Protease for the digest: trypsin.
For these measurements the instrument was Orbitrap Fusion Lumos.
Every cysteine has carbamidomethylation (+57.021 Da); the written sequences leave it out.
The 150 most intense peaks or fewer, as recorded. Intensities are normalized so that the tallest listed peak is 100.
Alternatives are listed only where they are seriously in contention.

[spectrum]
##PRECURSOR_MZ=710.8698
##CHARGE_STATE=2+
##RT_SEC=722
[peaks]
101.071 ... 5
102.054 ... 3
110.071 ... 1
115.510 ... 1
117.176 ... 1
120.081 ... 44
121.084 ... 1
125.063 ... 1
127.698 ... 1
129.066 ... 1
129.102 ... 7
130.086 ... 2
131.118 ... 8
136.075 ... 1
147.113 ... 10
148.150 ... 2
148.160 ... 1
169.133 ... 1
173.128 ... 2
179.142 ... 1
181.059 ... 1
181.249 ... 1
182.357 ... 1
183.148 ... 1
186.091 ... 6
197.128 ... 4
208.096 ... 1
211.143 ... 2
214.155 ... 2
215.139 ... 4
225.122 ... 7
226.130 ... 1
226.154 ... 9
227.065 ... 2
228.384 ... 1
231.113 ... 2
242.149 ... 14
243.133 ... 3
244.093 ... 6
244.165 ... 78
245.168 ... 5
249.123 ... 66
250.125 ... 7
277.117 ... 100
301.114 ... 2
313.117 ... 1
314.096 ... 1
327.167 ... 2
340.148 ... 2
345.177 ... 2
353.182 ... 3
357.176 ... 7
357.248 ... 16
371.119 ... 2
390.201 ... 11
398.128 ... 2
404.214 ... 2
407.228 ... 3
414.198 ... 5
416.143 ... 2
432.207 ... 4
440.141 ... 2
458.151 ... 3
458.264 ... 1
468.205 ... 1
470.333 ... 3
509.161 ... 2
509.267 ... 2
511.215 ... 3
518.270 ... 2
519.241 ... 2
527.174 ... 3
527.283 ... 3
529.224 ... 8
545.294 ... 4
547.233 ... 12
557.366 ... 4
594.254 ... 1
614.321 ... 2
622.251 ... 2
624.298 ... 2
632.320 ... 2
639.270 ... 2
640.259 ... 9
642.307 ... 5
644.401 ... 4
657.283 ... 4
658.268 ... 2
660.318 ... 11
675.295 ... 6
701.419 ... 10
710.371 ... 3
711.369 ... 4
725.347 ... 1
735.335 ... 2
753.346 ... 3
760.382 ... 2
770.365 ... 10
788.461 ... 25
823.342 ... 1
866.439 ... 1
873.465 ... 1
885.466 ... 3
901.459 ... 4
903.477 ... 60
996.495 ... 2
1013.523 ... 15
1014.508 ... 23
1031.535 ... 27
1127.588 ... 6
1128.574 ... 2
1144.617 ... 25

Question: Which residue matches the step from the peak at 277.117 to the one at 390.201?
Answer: They sit 113.084 apart, and that matches leucine or isoleucine (L/I) (residue mass 113.084).

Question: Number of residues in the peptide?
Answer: Residue count: 13.

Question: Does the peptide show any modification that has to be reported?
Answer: No, none.

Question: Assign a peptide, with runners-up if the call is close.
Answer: FELQDSGSSLLPK, near certain, 99%

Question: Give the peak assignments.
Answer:
147.113 y1
244.165 y2
357.248 y3
470.333 y4
557.366 y5
644.401 y6
701.419 y7
903.477 y9
1031.535 y10
1144.617 y11
277.117 b2
390.201 b3
129.102 y1-H2O
130.086 y1-NH3
226.154 y2-H2O
885.466 y9-H2O
1013.523 y10-H2O
1014.508 y10-NH3
1127.588 y11-NH3
249.123 a2
183.148 internal-LP-CO
211.143 internal-LP
214.155 internal-LQ-CO
215.139 internal-EL-CO
225.122 internal-EL-H2O
242.149 internal-LQ
243.133 internal-EL
244.093 internal-QD
345.177 internal-GSSL
357.176 internal-LQD
101.071 imm Q
102.054 imm E
120.081 imm F
121.084 imm F M+1
245.168 y2 M+1
250.125 a2 M+1

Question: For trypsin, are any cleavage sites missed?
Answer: No missed cleavages.

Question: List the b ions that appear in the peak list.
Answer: b2 and b3.

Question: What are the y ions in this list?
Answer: y1, y2, y3, y4, y5, y6, y7, y9, y10 and y11.

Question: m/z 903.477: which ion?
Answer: The peak at m/z 903.477 is y9: the last 9 residues (DSGSSLLPK), charge 1+.